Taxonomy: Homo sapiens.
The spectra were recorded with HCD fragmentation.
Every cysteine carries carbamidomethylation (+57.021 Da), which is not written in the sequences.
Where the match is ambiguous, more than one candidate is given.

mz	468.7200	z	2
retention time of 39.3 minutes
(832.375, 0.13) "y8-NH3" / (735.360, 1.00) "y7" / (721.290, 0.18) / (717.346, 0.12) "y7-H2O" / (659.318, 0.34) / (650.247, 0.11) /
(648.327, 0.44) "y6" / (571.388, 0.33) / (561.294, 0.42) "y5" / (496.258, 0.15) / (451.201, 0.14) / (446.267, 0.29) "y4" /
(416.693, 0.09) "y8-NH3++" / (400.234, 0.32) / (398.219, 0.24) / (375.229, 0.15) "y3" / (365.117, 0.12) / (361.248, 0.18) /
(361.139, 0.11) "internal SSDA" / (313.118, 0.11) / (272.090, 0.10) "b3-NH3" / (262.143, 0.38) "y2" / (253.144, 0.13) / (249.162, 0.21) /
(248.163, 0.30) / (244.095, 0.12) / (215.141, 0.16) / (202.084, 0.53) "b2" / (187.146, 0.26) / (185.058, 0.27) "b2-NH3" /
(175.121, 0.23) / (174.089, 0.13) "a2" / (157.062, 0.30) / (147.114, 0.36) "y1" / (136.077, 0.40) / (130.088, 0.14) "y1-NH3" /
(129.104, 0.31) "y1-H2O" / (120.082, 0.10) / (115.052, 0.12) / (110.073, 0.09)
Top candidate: SNSSDALDK
Probability: 99%
Alternative assignments: nothing close
Mods: none
Chemical formula: C36H61N11O18
Calculated monoisotopic mass: 935.4196 Da
Mass error: +6.2 ppm
Intensity explained: 52%